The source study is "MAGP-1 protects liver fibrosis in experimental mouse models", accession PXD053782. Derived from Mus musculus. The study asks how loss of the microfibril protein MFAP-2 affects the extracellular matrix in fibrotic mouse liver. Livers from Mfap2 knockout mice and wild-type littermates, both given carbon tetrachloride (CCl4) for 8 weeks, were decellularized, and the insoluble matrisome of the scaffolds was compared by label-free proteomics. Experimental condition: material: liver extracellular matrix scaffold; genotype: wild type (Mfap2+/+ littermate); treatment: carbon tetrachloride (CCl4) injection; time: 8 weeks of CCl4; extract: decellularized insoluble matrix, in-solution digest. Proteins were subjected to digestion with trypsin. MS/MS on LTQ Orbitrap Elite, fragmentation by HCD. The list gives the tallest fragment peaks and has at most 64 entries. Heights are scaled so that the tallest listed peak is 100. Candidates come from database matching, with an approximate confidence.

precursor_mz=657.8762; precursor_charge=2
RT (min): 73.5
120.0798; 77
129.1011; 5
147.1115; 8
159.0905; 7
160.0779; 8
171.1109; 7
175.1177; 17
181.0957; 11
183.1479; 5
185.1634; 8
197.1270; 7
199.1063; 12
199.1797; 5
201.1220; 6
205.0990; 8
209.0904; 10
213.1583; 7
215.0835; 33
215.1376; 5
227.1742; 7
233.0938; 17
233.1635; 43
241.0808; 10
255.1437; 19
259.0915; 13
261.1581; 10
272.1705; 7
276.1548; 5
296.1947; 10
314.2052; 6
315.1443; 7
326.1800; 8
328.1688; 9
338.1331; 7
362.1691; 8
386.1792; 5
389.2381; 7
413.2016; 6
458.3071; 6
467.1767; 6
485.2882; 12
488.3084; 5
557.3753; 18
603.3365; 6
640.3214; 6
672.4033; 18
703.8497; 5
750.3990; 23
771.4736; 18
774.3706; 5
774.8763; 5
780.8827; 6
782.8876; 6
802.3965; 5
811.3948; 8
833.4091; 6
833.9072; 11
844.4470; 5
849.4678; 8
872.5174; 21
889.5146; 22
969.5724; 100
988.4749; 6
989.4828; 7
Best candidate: MTIPTVDVILGR 0.99
Theoretical neutral mass: 1313.7377 Da
Matched intensity: 36%
Backbone bonds with an ion: 8 of 11
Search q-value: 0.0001
From protein: All-trans-retinol dehydrogenase [NAD(+)] ADH4 (Adh4, Q9QYY9)
Taxon: Mus musculus
Peak assignments: 175.1177 y_1; 458.3071 y_4; 557.3753 y_5; 672.4033 y_6; 771.4736 y_7; 872.5174 y_8; 969.5724 y_9; 485.2882 y_9 2+; 233.0938 b_2; 215.0835 b_2-H2O; 328.1688 b_3-H2O; 205.0990 a_2; 413.2016 int PTVD